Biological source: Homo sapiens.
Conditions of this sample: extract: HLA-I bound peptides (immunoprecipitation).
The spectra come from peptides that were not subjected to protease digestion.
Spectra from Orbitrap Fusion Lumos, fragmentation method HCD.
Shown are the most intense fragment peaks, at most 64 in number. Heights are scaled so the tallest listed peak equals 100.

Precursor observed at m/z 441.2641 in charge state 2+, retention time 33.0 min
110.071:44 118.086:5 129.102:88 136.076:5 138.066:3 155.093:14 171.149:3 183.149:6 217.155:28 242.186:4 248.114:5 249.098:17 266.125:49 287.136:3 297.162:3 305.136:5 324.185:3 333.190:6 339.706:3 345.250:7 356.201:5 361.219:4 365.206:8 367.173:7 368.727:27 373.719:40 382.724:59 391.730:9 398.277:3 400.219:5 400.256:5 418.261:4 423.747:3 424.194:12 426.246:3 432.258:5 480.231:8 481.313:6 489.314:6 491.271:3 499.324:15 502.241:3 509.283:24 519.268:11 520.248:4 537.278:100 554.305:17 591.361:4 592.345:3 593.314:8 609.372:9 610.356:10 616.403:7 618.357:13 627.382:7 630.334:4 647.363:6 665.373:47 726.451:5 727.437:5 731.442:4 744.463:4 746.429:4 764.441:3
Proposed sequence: HQTGLKVV
Certainty: firm
Formula: C39H68N12O11; Precursor mass error: +0.7 ppm; Matched intensity: 63%; Backbone bonds with an ion: 7 of 7; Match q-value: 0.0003; Organism: Homo sapiens; Measured neutral mass: 880.514 Da; Order not shown by the fragments: none
Fragment ions:
m/z 118.086: y1 +V
m/z 217.155: y2 +V
m/z 345.250: y3 +K
m/z 616.403: y6 +TGL
m/z 744.463: y7 +Q
m/z 266.125: b2 +HQ
m/z 367.173: b3 +T
m/z 424.194: b4 +G
m/z 537.278: b5 +L
m/z 665.373: b6 +K
m/z 333.190: b6++
m/z 764.441: b7 +V
m/z 382.724: b7++
m/z 726.451: y7-H2O
m/z 727.437: y7-NH3
m/z 248.114: b2-H2O
m/z 249.098: b2-NH3
m/z 519.268: b5-H2O
m/z 520.248: b5-NH3
m/z 647.363: b6-H2O
m/z 324.185: b6-H2O++
m/z 746.429: b7-H2O
m/z 373.719: b7-H2O++
m/z 509.283: a5
m/z 432.258: precursor-H2O++
m/z 242.186: int. LK
m/z 287.136: int. QTG
m/z 398.277: int. GLKV
m/z 400.219: int. QTGL
m/z 400.256: int. TGLK
m/z 110.071: Imm-H